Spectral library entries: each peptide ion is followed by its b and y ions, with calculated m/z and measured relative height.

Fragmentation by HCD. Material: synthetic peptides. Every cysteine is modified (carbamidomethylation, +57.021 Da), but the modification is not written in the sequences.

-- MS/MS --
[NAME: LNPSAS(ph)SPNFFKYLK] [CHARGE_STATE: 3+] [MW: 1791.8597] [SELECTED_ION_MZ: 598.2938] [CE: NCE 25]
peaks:
147.113:2 = y1
228.134:27 = b2
260.197:1 = y2
423.260:1 = y3
528.797:1 = y8^2+
572.313:1 = y9^2+
698.424:1 = y5
783.374:100 = y13^2+
840.395:4 = y14^2+
1056.588:2 = y8

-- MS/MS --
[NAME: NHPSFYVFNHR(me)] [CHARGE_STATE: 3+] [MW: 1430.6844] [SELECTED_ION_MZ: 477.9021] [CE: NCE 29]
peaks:
163.600:3 = y2^2+
189.135:46 = y1
252.109:64 = b2
294.156:23 = y4^2+
326.194:17 = y2
425.222:6 = y6^2+
440.236:40 = y3
542.272:6 = y8^2+
583.262:29 = b5
587.305:100 = y4
590.799:40 = y9^2+
686.373:38 = y5
746.326:47 = b6
845.394:15 = b7
849.437:24 = y6
992.462:5 = b8
996.505:7 = y7

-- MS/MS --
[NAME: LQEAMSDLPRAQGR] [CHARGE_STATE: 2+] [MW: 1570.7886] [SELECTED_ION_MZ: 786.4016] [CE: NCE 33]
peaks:
175.119:11 = y1
232.140:3 = y2
242.150:24 = b2
360.199:3 = y3
371.193:12 = b3
399.241:100 = y7^2+
431.236:8 = y4
442.230:7 = b4
456.754:3 = y8^2+
500.270:2 = y9^2+
565.790:2 = y10^2+
573.270:3 = b5
601.309:23 = y11^2+
665.830:8 = y12^2+
684.390:6 = y6
729.860:5 = y13^2+
775.329:11 = b7
797.474:30 = y7
999.533:5 = y9
1130.573:2 = y10
1141.567:4 = b10
1330.653:2 = y12
1397.684:4 = b13

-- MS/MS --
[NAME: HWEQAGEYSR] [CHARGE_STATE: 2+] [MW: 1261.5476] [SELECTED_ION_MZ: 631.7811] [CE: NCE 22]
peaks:
324.146:100 = b2
563.252:33 = y9^2+
939.417:100 = y8
1125.496:67 = y9

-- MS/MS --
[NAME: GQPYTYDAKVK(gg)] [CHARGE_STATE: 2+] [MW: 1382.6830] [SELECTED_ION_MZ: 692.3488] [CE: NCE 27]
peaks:
186.087:16 = b2
261.156:6 = y1
283.140:2 = b3
360.224:5 = y2
446.203:1 = b4
488.319:4 = y3
547.251:2 = b5
551.282:1 = y8^2+
559.356:10 = y4
599.809:100 = y9^2+
674.383:11 = y5
837.446:16 = y6
938.494:36 = y7
1101.557:9 = y8
1123.542:2 = b10
1198.610:34 = y9

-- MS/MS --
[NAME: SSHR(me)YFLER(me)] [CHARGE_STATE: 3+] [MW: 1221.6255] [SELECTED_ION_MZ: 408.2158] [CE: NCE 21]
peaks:
175.071:11 = b2
189.135:4 = y1
241.627:6 = b4^2+
312.130:2 = b3
318.177:8 = y2
323.159:10 = b5^2+
371.200:1 = y5^2+
396.693:14 = b6^2+
431.261:21 = y3
453.235:4 = b7^2+
456.259:29 = y6^2+
482.247:3 = b4
517.756:3 = b8^2+
524.788:100 = y7^2+
568.304:25 = y8^2+
578.330:10 = y4
645.310:2 = b5
741.393:6 = y5
792.379:2 = b6

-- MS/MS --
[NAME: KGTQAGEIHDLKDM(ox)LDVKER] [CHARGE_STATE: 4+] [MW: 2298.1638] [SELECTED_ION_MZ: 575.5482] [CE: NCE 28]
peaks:
175.119:1 = y1
266.166:3 = y4^2+
432.257:1 = y3
505.593:3 = y12^3+
519.254:2 = b10^2+
531.325:1 = y4
543.289:4 = b6
575.300:19 = y9^2+
575.796:100 = b11^2+
590.289:1 = b16^3+
631.842:2 = y10^2+
646.352:1 = y5
672.331:2 = b7
689.356:3 = y11^2+
724.364:4 = y19^3+
757.885:1 = y12^2+
785.415:1 = b8

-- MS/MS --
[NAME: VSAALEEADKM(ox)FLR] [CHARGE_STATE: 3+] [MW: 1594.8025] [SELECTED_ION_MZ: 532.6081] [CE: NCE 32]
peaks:
175.119:14 = y1
187.108:35 = b2
258.145:5 = b3
288.203:4 = y2
329.182:2 = b4
355.705:2 = y5^2+
413.218:2 = y6^2+
435.271:8 = y3
448.737:4 = y7^2+
513.258:13 = y8^2+
577.779:23 = y9^2+
582.307:9 = y4
634.321:50 = y10^2+
669.840:52 = y11^2+
705.358:80 = y12^2+
710.402:15 = y5
748.874:100 = y13^2+
825.429:11 = y6
896.466:18 = y7
1025.508:19 = y8
1154.551:20 = y9
1267.635:4 = y10

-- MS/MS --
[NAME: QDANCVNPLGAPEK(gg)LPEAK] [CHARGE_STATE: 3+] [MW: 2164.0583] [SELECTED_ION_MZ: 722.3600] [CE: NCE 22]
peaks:
147.113:4 = y1
218.150:13 = y2
244.093:9 = b2
315.130:6 = b3
400.237:3 = y6^2+
429.173:7 = b4
444.245:33 = y4
513.285:100 = y8^2+
548.803:23 = y9^2+
557.329:8 = y5
577.314:17 = y10^2+
589.203:5 = b5
682.383:69 = y12^2+
688.272:7 = b6
739.404:52 = y13^2+
788.938:33 = y14^2+
799.467:4 = y6
802.315:45 = b7
861.417:10 = b15^2+
868.954:21 = y15^2+
925.975:16 = y16^2+
928.510:7 = y7
961.494:20 = y17^2+
974.465:6 = b17^2+
1019.007:8 = y18^2+
1025.563:94 = y8
1069.473:7 = b10
1096.600:7 = y9
1140.510:12 = b11
1153.621:58 = y10
1363.758:6 = y12

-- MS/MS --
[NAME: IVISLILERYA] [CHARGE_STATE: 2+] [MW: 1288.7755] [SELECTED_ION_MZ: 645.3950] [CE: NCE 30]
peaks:
213.160:100 = b2
253.118:8 = y2
326.244:13 = b3
409.219:16 = y3
413.276:21 = b4
526.360:12 = b5
538.262:31 = y4
639.444:5 = b6
651.346:66 = y5
764.430:87 = y6
877.514:42 = y7
964.546:96 = y8
1037.672:9 = b9
1077.630:96 = y9
1176.699:12 = y10

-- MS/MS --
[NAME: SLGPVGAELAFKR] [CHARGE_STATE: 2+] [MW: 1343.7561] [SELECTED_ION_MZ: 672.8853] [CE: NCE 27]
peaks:
175.119:5 = y1
201.123:5 = b2
258.145:3 = b3
303.214:2 = y2
355.198:1 = b4
446.256:5 = y8^2+
450.282:4 = y3
454.266:4 = b5
495.790:1 = y9^2+
521.319:5 = y4
544.317:39 = y10^2+
572.827:100 = y11^2+
582.325:1 = b7
629.369:6 = y12^2+
634.404:6 = y5
763.446:8 = y6
834.483:8 = y7
891.505:33 = y8
990.573:5 = y9
1087.626:5 = y10
1144.647:10 = y11